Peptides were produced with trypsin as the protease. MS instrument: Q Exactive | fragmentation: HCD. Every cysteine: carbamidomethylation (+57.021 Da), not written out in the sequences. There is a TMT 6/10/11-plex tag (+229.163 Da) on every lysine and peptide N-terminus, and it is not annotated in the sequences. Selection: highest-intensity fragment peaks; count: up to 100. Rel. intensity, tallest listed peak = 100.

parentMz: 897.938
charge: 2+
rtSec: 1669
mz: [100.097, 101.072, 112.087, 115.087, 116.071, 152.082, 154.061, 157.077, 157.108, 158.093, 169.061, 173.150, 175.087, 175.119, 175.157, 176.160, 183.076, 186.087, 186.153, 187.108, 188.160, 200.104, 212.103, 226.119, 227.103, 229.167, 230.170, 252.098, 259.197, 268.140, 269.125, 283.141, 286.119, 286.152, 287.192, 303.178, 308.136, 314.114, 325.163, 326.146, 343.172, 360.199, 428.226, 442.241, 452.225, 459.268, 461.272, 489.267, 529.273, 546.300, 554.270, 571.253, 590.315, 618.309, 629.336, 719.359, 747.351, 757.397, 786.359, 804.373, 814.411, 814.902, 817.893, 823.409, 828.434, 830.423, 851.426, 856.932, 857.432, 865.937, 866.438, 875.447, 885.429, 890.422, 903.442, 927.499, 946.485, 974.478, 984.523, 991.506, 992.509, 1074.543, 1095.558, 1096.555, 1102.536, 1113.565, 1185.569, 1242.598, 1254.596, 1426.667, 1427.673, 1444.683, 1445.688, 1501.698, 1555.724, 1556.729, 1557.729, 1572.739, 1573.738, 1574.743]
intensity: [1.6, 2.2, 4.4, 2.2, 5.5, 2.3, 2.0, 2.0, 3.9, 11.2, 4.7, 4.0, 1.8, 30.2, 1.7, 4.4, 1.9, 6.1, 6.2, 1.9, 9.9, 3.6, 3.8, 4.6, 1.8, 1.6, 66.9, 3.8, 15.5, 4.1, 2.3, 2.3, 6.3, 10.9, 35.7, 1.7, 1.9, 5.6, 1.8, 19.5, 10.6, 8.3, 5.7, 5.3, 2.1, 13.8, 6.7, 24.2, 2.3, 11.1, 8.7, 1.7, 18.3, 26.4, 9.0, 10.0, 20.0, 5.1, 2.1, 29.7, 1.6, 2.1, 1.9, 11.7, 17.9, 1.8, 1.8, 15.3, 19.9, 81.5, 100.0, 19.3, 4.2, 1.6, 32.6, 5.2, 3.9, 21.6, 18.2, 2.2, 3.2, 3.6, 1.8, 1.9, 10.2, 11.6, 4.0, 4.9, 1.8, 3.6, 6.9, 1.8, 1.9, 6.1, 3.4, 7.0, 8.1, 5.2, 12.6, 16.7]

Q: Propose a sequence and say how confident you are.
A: GW[Oxidation]EEGVAQM[Oxidation]SVGQR (0.90)

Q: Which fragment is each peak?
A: 866.438 prec-CH4SO++ isotope | 865.937 prec-CH4SO++ | 230.170 intact tag | 287.192 b1 | 903.442 b6 | 175.119 y1 | 804.373 b5 | 618.309 b3 | 489.267 b2 | 974.478 b7 | 747.351 b4 | 875.447 a6 | 590.315 a3 | 984.523 y10-CH4SO | 828.434 y8-CH4SO | 259.197 a1 | 459.268 y4 | 1113.565 y11-CH4SO | 158.093 y1-NH3 | 546.300 y5 | 286.152 y2-NH3 | 343.172 y3-NH3 | 1102.536 b8 | 719.359 a4 | 629.336 y6-CH4SO | 360.199 y3 | 461.272 a2 | 442.241 y4-NH3 | 927.499 y9-CH4SO | 757.397 y7-CH4SO | 112.087 imm. R-NH3 | 885.429 b6-H2O | 1185.569 b9-CH4SO | 946.485 a7 | 157.108 y1-H2O | 1074.543 a8 | 529.273 y5-NH3 | 101.072 imm. Q | 991.506 y9 | 786.359 b5-H2O | 1445.688 y13-CH4SO isotope | 1444.683 y13-CH4SO | 303.178 y2